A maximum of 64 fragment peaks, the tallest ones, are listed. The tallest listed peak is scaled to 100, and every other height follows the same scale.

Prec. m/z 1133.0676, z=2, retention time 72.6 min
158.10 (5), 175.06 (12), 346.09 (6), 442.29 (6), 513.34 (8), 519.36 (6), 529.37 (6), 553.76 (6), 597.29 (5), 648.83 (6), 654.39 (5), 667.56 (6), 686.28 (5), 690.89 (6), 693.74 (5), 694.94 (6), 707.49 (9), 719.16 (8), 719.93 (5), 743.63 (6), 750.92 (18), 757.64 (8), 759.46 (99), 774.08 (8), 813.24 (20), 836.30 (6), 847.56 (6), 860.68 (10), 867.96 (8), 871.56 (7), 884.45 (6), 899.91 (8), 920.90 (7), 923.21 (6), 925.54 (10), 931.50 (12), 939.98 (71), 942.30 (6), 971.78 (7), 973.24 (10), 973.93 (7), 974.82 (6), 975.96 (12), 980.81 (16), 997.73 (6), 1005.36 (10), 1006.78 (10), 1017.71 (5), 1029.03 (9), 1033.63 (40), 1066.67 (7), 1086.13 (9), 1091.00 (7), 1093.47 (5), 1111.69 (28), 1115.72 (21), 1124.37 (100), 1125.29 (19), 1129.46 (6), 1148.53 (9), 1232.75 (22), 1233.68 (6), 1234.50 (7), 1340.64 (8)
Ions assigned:
  175.06 y1
  1033.63 y9
  1148.53 y10
  759.46 y13^2
  939.98 y16^2
  997.73 y17^2
  1232.75 b11
  158.10 y1-NH3
  1124.37 precursor-H2O^2
  1233.68 b11 isotope
Interpretation: GTLDFVDNRVDNQTGTMLLR (confidence 90%)
Theoretical neutral mass: 2264.1219 Da
Mass error: -0.6 ppm
Matched intensity: 44%
Measured neutral mass: 2264.121 Da

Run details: The sample was prepared from Methylorubrum extorquens PA1. Recorded for this sample: strain: PA1; material: bacterial cells; setting: in planta (Arabidopsis thaliana phyllosphere). Digestion of the proteins employed trypsin. Mass spectrometer Orbitrap Fusion, fragmentation HCD. Expect fragment mass errors of up to 0.5 m/z.